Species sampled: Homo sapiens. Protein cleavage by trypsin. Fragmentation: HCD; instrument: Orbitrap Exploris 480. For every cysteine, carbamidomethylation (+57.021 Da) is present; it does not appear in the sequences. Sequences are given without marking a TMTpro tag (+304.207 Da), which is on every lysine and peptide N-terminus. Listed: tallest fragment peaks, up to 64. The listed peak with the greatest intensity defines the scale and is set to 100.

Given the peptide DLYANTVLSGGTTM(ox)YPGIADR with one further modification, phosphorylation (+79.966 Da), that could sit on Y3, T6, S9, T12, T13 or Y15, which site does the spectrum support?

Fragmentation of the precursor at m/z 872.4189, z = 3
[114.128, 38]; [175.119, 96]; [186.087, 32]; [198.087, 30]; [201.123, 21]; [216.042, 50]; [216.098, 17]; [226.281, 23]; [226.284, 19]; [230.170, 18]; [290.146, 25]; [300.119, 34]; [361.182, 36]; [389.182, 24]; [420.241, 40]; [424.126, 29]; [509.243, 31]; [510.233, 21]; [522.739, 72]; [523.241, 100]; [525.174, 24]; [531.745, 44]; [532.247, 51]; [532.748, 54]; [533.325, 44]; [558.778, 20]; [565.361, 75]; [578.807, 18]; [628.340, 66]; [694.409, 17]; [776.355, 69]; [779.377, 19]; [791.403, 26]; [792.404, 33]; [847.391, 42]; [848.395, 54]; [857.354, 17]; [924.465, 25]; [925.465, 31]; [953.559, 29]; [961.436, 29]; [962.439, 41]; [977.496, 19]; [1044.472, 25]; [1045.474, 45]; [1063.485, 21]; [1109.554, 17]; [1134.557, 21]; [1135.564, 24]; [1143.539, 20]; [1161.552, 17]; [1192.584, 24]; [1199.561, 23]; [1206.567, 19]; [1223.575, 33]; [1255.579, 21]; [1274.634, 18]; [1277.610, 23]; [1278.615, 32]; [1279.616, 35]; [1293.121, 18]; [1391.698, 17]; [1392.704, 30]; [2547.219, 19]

Y3 is the site: DLY(ph)ANTVLSGGTTM(ox)YPGIADR. A modification at Y3 accounts for b3 at 776.355, b4 at 847.391 and b5 at 961.436, whereas one at T6 does not. When tested against b3 at 776.355, b4 at 847.391 and b5 at 961.436, the placement at Y3 holds and the placement at S9 does not. Ion(s) b3 at 776.355, b4 at 847.391 and b5 at 961.436: match for Y3, no match for T12.

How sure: 99%
Peaks accounted for: 175.119 = y1; 776.355 = b3; 628.340 = y6; 216.042 = imm(Y(ph)); 533.325 = b2; 847.391 = b4; 420.241 = b1; 361.182 = y3; 1279.616 = y13-CH4SO 13C2; 1278.615 = y13-CH4SO 13C; 198.087 = GGT-H2O internal; 961.436 = b5; 791.403 = y7; 290.146 = y2; 1044.472 = b6-H2O; 1277.610 = y13-CH4SO; 1143.539 = b7-H2O; 1274.634 = b8; 216.098 = GGT internal; 1161.552 = b7